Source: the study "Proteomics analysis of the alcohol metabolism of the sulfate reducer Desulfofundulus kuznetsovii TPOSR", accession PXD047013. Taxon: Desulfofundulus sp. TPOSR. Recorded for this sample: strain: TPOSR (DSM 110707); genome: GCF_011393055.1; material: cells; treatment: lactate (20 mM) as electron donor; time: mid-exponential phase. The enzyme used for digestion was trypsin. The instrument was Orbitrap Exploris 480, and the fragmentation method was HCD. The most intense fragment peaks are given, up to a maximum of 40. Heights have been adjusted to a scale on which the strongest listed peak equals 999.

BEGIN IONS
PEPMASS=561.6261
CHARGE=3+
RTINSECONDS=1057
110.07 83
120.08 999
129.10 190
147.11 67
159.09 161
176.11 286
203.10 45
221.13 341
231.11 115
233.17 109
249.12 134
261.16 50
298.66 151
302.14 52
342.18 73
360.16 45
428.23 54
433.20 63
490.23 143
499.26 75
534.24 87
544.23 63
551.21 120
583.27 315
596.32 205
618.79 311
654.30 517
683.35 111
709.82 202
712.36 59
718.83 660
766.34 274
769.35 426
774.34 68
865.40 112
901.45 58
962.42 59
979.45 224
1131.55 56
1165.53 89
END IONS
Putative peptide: IFYKYEGVSPAGSHK
Confidence in the match: 0.99
Could also be: none close
PTMs: none | Formula: C79H115N19O22 | Theoretical neutral mass: 1681.8464 Da | Share of listed intensity explained: 31% | Bond coverage: 8 of 14 | Stretches of unproven order: I1-F2, Y3-K4, Y5-G7, G12-H14
Fragment ions: {"immonium H": 110.07, "immonium F": 120.08, "y1-H2O": 129.10, "y1": 147.11, "a2": 233.17, "b2": 261.16, "y6++": 298.66, "y7++": 342.18, "y4": 428.23, "y5": 499.26, "y6": 596.32, "y7": 683.35, "b7": 901.45, "y11": 1131.55}